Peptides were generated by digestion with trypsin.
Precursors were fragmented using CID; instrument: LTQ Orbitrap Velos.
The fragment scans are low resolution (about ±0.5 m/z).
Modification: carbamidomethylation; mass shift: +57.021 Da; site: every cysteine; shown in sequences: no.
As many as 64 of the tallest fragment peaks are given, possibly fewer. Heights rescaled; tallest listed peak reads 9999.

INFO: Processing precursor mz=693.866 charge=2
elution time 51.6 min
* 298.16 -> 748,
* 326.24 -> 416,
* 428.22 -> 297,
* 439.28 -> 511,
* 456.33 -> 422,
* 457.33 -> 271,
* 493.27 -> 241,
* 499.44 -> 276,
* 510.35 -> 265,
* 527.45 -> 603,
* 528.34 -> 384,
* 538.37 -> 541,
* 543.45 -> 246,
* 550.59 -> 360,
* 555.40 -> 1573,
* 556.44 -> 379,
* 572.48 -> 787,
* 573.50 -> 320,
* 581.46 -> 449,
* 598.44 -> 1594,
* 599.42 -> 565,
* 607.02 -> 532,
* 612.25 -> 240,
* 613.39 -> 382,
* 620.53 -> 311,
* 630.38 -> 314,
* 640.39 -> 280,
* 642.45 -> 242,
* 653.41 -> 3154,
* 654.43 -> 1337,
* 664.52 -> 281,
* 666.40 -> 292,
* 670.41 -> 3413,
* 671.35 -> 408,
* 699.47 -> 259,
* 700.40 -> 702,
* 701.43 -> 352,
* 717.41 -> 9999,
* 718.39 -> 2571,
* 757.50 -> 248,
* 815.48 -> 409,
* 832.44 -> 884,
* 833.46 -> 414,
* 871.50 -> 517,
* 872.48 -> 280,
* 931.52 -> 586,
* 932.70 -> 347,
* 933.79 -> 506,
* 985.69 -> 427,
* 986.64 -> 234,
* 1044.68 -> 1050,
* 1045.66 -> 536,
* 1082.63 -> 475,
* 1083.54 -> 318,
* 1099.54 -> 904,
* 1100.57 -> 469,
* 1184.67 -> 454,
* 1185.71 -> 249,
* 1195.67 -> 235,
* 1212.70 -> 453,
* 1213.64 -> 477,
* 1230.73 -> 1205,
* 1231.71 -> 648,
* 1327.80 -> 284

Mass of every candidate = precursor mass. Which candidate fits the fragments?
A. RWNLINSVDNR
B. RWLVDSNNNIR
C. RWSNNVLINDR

RWLVDSNNNIR (B).

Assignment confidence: 99%
Peak identities: 630.38 (y5+) | 717.41 (y6+) | 832.44 (y7+) | 931.52 (y8+) | 1044.68 (y9+) | 1230.73 (y10+) | 456.33 (b3+) | 555.40 (b4+) | 670.41 (b5+) | 757.50 (b6+) | 871.50 (b7+) | 1099.54 (b9+) | 613.39 (y5-NH3+) | 699.47 (y6-H2O+) | 700.40 (y6-NH3+) | 815.48 (y7-NH3+) | 1213.64 (y10-NH3+) | 326.24 (b2-NH3+) | 439.28 (b3-NH3+) | 538.37 (b4-NH3+) | 653.41 (b5-NH3+) | 1082.63 (b9-NH3+) | 1195.67 (b10-NH3+) | 527.45 (a4+) | 642.45 (a5+) | 1184.67 (a10+) | 556.44 (b4+ 13C) | 654.43 (b5-NH3+ 13C) | 671.35 (b5+ 13C) | 701.43 (y6-NH3+ 13C) | 718.39 (y6+ 13C) | 833.46 (y7+ 13C) | 872.48 (b7+ 13C) | 932.70 (y8+ 13C) | 1045.66 (y9+ 13C) | 1083.54 (b9-NH3+ 13C) | 1100.57 (b9+ 13C) | 1231.71 (y10+ 13C)